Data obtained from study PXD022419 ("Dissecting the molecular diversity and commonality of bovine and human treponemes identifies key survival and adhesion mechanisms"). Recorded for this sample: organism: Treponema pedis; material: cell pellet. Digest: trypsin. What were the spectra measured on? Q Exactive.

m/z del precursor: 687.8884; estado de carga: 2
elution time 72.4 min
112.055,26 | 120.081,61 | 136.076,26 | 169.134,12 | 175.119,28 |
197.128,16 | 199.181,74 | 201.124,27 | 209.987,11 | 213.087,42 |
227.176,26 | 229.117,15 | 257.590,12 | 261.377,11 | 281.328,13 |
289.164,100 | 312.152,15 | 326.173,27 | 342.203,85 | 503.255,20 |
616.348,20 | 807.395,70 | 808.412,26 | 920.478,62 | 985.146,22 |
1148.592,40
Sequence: LLDLLTEMASIR, good
Modifications: none; Elemental formula: C60H107N15O19S; Calculated mass: 1373.7588 Da; Explained intensity: 48%; Cleavages seen: 5 of 11; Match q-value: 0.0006; Protein: V-type ATP synthase subunit D (atpD, S5ZY78); Residues: 136-147; Residues whose order the peaks leave open: T6-I11
Peak assignments:
175.119  y1 +R
807.395  y7
920.478  y8 +L
1148.592  y10 +DL
227.176  b2 +LL
342.203  b3 +D
199.181  a2
201.124  internal-SI
229.117  internal-LD